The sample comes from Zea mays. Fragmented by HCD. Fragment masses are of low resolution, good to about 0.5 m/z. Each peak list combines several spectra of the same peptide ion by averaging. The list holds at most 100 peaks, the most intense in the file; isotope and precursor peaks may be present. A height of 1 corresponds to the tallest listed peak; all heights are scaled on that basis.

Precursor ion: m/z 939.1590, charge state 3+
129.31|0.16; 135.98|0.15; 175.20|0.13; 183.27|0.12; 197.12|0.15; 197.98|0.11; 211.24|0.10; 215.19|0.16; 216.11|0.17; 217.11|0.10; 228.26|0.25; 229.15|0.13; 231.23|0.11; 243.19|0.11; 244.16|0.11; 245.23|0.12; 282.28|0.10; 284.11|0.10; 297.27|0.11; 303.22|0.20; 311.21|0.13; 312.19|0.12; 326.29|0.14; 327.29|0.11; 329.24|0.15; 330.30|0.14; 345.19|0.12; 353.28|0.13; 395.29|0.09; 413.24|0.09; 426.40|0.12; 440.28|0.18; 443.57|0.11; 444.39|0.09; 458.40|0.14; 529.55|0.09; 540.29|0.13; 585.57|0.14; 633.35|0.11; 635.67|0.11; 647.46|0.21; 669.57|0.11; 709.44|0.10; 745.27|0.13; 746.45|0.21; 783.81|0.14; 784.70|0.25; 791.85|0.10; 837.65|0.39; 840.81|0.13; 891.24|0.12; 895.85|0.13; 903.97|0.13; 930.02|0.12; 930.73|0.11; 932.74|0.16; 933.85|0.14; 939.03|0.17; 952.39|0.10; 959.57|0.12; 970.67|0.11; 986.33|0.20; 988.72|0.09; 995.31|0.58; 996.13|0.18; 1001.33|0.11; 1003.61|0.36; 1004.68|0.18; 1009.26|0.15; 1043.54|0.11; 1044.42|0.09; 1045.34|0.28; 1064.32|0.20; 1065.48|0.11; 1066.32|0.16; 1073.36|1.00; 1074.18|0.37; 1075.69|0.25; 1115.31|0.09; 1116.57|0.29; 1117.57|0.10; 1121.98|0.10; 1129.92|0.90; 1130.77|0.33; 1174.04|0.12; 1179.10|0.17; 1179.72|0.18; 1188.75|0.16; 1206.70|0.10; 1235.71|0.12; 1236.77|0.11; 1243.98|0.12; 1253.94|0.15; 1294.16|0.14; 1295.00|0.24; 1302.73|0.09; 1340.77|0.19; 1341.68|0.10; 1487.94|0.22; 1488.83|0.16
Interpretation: LNTEVLGVSIDSVFSHLAWVQ(+0.98)TDRK (prob. 80%); alternatively LN(+0.98)TEVLGVSIDSVFSHLAWVQTDRK (prob. 20%)
Ions assigned for the first candidate: b(2)-NH3 = 211.24, b(2) = 228.26, y(2) = 303.22, b(3)-H2O = 311.21, b(3) = 329.24, b(4)-H2O = 440.28, b(4) = 458.40, b(7)-H2O = 709.44, y(12)++ = 745.27, y(14)++ = 837.65, y(16)++ = 952.39, y(17)++ = 995.31, y(18)++ = 1045.34, y(19)++ = 1073.36, y(20)++ = 1129.92, y(21)++ = 1179.72, y(23)++ = 1295.00